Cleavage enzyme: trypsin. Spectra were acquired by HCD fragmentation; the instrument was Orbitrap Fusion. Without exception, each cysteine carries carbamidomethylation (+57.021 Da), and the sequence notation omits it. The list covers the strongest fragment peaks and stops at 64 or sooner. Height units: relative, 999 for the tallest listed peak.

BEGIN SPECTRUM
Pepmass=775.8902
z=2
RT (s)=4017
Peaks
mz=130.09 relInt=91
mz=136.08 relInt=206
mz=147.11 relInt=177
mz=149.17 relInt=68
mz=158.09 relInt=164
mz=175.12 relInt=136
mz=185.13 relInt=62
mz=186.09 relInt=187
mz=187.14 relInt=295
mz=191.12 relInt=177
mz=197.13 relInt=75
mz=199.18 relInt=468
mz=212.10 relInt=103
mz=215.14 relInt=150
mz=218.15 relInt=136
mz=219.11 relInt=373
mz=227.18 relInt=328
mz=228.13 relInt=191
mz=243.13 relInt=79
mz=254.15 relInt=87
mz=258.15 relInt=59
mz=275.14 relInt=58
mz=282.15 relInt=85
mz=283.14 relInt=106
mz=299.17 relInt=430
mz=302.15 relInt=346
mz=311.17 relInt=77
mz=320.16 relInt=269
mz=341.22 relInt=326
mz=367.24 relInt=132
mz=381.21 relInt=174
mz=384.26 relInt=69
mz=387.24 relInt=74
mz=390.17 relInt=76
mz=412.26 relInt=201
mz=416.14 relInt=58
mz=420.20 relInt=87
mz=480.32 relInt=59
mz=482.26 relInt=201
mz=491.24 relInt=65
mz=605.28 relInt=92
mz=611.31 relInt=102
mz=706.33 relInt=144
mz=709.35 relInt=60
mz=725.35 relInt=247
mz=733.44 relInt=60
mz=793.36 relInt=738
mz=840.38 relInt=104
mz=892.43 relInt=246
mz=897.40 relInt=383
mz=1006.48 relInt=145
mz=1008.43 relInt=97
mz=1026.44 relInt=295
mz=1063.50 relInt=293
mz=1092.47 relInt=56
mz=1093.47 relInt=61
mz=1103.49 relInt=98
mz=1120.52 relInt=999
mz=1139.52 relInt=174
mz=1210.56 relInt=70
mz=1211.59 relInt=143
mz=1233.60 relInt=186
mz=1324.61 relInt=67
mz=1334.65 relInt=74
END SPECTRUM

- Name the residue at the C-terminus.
  Lysine (K)

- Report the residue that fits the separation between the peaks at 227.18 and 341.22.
  The gap is 114.04, which matches asparagine (N), residue mass 114.04.

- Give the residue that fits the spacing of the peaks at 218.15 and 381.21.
  Observed 163.06, residue mass 163.06, matched to tyrosine (Y).

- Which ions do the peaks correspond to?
  y1 147.11; y2 218.15; y3 381.21; y4 482.26; y5 611.31; y6 725.35; y7 840.38; y8 897.40; y9 1026.44; y10 1139.52; y11 1210.56; y12 1324.61; b2 227.18; b3 341.22; b4 412.26; y1-17 130.09; y9-18 1008.43; a2 199.18; a4 384.26; int LNA 299.17; int EGN[Deamidated]N 416.14; imm Y 136.08

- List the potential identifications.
  ILNALEGN[Deamidated]NETYAK
Confidence: 95%

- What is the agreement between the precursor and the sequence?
  The expected m/z is 775.8885, making the error +2.2 ppm.

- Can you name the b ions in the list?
  b2, b3 and b4.

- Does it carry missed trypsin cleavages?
  There are none.